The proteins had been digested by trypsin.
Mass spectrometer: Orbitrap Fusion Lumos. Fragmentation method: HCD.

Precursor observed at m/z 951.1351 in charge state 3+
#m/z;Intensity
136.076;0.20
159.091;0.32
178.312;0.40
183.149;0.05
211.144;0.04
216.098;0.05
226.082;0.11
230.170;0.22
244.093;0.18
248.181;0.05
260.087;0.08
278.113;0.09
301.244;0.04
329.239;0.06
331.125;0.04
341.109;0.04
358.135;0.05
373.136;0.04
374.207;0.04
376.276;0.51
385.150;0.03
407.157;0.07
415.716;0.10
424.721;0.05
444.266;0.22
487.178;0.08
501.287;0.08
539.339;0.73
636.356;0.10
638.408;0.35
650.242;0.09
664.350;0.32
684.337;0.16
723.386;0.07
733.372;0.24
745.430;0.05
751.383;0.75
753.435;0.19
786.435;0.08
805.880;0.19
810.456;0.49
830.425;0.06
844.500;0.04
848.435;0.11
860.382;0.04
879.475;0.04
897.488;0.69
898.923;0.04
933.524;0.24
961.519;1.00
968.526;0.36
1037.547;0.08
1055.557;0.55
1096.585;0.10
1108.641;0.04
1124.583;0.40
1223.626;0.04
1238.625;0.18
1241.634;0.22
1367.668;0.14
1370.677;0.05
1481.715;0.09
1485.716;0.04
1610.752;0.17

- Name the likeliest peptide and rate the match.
  (tmt)-VDGYSPIYNENEWSASGDVYK(tmt)
Estimated probability: 99%

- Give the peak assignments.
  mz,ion
136.076,imm Y
159.091,imm W
183.149,internal PI-CO
211.144,internal PI
216.098,internal ASG
226.082,internal NE-H2O
230.170,whole tag
244.093,internal NE
260.087,internal SGD
278.113,internal YN
301.244,a1
329.239,b1
331.125,internal ASGD
358.135,internal NEN
373.136,internal ENE
374.207,internal PIY
376.276,y1
407.157,internal YNE
444.266,b2
487.178,internal NENE
501.287,b3
539.339,y2
636.356,a4
638.408,y3
664.350,b4
723.386,a5
733.372,b5-H2O
751.383,b5
753.435,y4
810.456,y5
830.425,b6-H2O
848.435,b6
879.475,y6-H2O
897.488,y6
933.524,a7
961.519,b7
968.526,y7
1037.547,y8-H2O
1055.557,y8
1096.585,a8
1124.583,b8
1223.626,y9-H2O
1238.625,b9
1241.634,y9
1367.668,b10
1370.677,y10
1481.715,b11
1610.752,b12

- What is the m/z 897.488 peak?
  It is y6 at m/z 897.488: the last 6 residues (SGDVYK), charge 1+.

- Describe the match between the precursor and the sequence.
  Taking 951.1324 as the calculated m/z, the error equals +2.8 ppm.

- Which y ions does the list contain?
  y1, y2, y3, y4, y5, y6, y7, y8, y9 and y10.